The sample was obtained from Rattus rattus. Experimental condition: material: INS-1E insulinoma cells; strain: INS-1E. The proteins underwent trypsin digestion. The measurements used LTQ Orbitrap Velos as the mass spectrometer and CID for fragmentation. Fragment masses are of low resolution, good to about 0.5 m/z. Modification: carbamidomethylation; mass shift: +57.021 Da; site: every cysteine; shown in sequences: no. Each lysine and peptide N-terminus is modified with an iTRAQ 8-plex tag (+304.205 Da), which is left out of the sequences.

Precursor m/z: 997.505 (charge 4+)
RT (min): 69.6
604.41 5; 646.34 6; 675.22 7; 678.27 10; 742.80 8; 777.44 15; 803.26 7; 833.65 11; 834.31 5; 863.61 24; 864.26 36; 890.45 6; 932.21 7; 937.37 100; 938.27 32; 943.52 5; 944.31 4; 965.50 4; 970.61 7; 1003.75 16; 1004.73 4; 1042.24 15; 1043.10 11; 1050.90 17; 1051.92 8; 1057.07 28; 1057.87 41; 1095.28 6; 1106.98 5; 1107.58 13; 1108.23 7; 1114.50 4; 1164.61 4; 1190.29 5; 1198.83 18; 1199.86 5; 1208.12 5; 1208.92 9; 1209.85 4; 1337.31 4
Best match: DALAQEYLM[+31.9898]ECIIQVFPDEFHLQTLNPFLR (tentative)
Observed mass: 3985.991 Da
Labelled peaks: 604.41: b3; 646.34: y5; 675.22: b4; 803.26: b5; 864.26: y14 2+; 932.21: b6; 937.37: y15 2+; 1042.24: y17-H2O 2+ or y17-NH3 2+; 1050.90: y17 2+; 1057.87: b15 2+; 1095.28: b7; 1107.58: y18 2+